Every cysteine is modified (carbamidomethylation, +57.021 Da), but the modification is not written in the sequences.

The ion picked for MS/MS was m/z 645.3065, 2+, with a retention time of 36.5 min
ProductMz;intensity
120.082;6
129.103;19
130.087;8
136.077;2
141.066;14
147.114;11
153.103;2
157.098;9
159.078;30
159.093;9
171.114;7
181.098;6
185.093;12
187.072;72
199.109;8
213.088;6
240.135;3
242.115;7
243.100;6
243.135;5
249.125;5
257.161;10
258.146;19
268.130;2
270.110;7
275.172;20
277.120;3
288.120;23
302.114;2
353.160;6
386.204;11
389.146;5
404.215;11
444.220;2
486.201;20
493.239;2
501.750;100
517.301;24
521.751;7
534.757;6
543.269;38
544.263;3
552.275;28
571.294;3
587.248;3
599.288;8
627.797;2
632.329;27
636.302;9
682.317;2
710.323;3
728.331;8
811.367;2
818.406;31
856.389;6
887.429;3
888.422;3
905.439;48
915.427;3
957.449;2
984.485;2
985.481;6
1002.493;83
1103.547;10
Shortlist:
1. GETPSWDLEQK - 99%
Modified residues: none
Monoisotopic mass: 1288.5935 Da
Share of listed intensity explained: 87%
Backbone bonds with an ion: 9 of 10
Source protein: Tetratricopeptide repeat protein 4 (TTC4, O95801)
Taxon: Homo sapiens
Order not shown by the fragments: G1-E2
Peaks accounted for: 147.114: y1 | 275.172: y2 | 404.215: y3 | 517.301: y4 | 632.329: y5 | 818.406: y6 | 905.439: y7 | 1002.493: y8 | 501.750: y8++ | 1103.547: y9 | 552.275: y9++ | 187.072: b2 | 288.120: b3 | 129.103: y1-H2O | 130.087: y1-NH3 | 257.161: y2-H2O | 258.146: y2-NH3 | 386.204: y3-H2O | 887.429: y7-H2O | 888.422: y7-NH3 | 444.220: y7-H2O++ | 984.485: y8-H2O | 493.239: y8-NH3++ | 543.269: y9-H2O++ | 270.110: b3-H2O | 159.078: a2 | 636.302: p-H2O++ | 157.098: internal PS-CO | 171.114: internal TP-CO | 181.098: internal TP-H2O | 185.093: internal PS | 199.109: internal TP | 243.135: internal LE | 302.114: internal WD | 389.146: internal SWD | 486.201: internal PSWD | 599.288: internal PSWDL | 728.331: internal PSWDLE | 159.093: imm W

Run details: Taxonomy: Homo sapiens. MS2 fragmentation method: HCD.